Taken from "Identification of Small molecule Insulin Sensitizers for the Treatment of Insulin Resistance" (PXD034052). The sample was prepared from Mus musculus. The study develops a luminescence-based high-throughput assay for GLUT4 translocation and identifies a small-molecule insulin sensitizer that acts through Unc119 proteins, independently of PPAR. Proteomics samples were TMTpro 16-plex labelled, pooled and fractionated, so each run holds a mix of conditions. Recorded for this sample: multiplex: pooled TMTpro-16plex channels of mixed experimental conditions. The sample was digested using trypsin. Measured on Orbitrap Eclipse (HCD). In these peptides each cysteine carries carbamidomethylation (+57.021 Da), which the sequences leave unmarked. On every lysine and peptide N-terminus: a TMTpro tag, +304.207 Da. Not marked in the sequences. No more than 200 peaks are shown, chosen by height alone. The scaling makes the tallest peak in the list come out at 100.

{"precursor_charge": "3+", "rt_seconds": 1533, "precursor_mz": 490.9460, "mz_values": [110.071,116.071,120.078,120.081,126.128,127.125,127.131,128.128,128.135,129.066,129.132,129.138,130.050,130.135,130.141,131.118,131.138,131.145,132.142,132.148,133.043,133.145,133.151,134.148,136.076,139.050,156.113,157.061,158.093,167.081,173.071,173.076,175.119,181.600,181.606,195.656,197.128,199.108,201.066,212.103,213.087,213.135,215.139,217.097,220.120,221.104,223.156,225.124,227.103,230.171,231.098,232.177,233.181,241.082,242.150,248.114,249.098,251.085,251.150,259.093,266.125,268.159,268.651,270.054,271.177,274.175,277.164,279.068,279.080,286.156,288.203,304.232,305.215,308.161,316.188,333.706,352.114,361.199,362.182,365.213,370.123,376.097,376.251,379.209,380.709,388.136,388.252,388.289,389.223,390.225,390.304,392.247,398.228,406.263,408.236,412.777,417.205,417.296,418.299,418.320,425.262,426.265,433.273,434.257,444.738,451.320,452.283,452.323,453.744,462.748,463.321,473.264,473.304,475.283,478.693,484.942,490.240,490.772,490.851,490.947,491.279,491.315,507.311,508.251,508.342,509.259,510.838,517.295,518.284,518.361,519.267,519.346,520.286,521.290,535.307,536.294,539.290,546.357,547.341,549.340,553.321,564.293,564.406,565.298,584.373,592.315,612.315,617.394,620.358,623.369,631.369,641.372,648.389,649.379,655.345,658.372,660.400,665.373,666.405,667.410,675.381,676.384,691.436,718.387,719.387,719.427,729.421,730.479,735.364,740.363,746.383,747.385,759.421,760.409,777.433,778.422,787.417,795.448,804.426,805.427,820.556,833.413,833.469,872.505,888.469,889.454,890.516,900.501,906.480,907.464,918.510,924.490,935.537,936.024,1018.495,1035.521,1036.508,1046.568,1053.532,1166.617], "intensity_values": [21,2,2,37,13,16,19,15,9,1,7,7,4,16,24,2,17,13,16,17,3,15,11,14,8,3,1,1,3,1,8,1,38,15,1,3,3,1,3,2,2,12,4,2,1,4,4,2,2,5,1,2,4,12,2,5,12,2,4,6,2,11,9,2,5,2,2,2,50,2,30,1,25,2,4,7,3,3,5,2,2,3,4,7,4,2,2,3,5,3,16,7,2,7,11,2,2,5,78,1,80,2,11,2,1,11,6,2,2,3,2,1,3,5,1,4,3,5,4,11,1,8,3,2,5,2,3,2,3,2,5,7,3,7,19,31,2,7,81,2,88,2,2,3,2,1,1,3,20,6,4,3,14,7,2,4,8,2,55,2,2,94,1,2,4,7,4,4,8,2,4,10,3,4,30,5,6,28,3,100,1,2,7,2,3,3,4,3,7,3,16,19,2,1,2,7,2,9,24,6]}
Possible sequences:
1. LEEELQHLR [confident, 99%]
Theoretical neutral mass: 1469.8163 Da
Precursor error: -0.1 ppm
Bonds covered: 8 of 8
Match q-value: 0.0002
From protein: TATA element modulatory factor (Tmf1, B9EKI3)
Location: 598-606
Organism: Mus musculus
Neutral mass: 1469.816 Da
Residues the ladder does not order: none
Marked peaks:
- b_4, 805.427
- b_3, 676.384
- y_4, 553.321
- b_2, 547.341
- y_3, 425.262
- b_1, 418.299
- y_5, 666.405
- y_1, 175.119
- y_4-NH3, 536.294
- y_2, 288.203
- y_6-H2O, 777.433
- y_6, 795.448
- whole tag, 305.215
- y_8, 1053.532
- reporter ion, 130.141
- immonium H, 110.071
- y_4-H2O, 535.307
- reporter ion, 127.131
- y_7, 924.490
- reporter ion, 132.148
- reporter ion, 131.138
- reporter ion, 130.135
- reporter ion, 127.125
- reporter ion, 132.142
- a_1, 390.304
- b_5, 918.510
- reporter ion, 128.128
- reporter ion, 133.145
- a_3, 648.389
- reporter ion, 134.148
- reporter ion, 126.128
- reporter ion, 131.145
- y_3²⁺, 213.135
- int. EE-H2O, 241.082
- prec³⁺, 490.947
- reporter ion, 133.151
- y_3-NH3, 408.236
- y_4-NH3²⁺, 268.651
- reporter ion, 128.135
- b_6, 1046.568
- reporter ion, 129.132
- y_5-NH3, 649.379
- int. LQH, 379.209
- y_5²⁺, 333.706
- a_2, 519.346
- reporter ion, 129.138
- y_7-H2O, 906.480
- y_8-H2O, 1035.521
- int. EE, 259.093
- b_4-H2O, 787.417
- y_6-H2O²⁺, 389.223
- y_2-NH3, 271.177
- y_6-NH3, 778.422
- int. HL, 251.150
- prec-H2O³⁺, 484.942
- a_5, 890.516
- int. HL-CO, 223.156
- b_3-H2O, 658.372
- y_1-NH3, 158.093
- b_5-H2O, 900.501
- y_7²⁺, 462.748
- y_7-NH3, 907.464
- y_6²⁺, 398.228
- int. LQ, 242.150
- int. QH, 266.125
- y_3 13C, 426.265
- y_8-NH3, 1036.508
- y_4²⁺, 277.164
- int. ELQH, 508.251
- int. EEE-H2O, 370.123
- y_7-H2O²⁺, 453.744
- int. EEE, 388.136
- y_5 13C, 667.410
- b_7²⁺, 592.315
- int. EE-CO, 231.098
- prec³⁺ 13C, 491.279